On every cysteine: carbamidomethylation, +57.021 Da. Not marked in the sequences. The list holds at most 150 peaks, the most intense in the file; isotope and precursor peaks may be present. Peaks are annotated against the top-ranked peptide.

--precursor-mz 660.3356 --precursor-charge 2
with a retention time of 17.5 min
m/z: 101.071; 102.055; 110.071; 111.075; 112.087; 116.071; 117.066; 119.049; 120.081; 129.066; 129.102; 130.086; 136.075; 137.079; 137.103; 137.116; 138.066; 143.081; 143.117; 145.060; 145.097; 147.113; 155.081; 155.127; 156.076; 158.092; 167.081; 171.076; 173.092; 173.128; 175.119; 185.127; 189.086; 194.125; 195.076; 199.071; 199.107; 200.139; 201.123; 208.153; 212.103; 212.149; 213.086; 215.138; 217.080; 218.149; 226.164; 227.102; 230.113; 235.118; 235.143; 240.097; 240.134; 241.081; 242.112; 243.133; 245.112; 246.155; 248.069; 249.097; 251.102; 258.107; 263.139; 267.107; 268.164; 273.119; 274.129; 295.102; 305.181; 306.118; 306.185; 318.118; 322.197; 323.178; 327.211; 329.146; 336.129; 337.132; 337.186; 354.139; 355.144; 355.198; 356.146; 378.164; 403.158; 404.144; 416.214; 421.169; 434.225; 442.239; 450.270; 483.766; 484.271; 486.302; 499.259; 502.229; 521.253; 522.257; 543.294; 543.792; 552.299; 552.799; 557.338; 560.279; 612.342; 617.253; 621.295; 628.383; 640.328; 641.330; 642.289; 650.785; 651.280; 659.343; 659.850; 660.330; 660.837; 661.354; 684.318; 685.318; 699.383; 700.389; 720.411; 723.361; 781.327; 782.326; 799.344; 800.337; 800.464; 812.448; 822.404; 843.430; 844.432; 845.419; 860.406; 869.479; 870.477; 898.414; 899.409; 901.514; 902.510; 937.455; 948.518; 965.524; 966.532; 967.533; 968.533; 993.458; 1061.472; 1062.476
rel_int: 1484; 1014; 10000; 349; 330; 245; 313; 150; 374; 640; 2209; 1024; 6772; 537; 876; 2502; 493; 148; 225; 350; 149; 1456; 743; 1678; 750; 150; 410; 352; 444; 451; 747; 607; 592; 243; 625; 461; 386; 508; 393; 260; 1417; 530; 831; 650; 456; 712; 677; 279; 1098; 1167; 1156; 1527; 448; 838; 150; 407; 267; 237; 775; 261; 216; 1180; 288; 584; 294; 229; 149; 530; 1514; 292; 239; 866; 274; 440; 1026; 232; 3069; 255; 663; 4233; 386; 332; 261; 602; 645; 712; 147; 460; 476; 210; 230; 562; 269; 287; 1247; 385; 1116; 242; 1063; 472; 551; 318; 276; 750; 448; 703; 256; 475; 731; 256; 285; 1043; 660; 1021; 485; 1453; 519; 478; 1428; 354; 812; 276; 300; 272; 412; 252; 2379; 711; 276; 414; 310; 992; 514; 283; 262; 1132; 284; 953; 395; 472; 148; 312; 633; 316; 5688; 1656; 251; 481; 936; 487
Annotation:
mz,ion
155.127,y1 +K[+8.0142]
226.164,y2 +A
327.211,y3 +T
442.239,y4 +D
499.259,y5 +G
612.342,y6 +I
812.448,y8 +LS
869.479,y9 +G
966.532,y10 +P
483.766,y10 2+
552.299,y11 2+ +H
217.080,b2 +SE
354.139,b3 +H
621.295,b6 +PGL
993.458,b10
137.116,y1-H2O
208.153,y2-H2O
948.518,y10-H2O
543.294,y11-H2O 2+
199.071,b2-H2O
336.129,b3-H2O
189.086,a2
268.164,int PGL
355.198,int PGLS
102.055,immonium E
110.071,immonium H
111.075,immonium H 13C
337.132,b3-H2O 13C
355.144,b3 13C
484.271,y10 2+ 13C
543.792,y11-H2O 2+ 13C
552.799,y11 2+ 13C
870.477,y9 13C
967.533,y10 13C
968.533,y10 13C2
Call: SEHPGLSIGDTAK[+8.0142] - 99%
Modifications: a heavy SILAC label on K13
Chemical formula: C49[13C]6H90N14[15N]2O21
Precursor error: -3.2 ppm
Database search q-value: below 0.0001
Protein's organism: Homo sapiens
Measured neutral mass: 1318.657 Da

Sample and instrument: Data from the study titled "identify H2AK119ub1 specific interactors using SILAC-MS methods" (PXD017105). The sample is from Homo sapiens. The sample: strain: HEK293T; material: nuclear extract pull-down; extract: mononucleosome pull-down, in-gel digest; bait: H2AK119ub1 mononucleosome and unmodified H2A mononucleosome mixed. Protein digestion was performed with trypsin. The mass spectrometer used was Q Exactive, with HCD as the fragmentation method.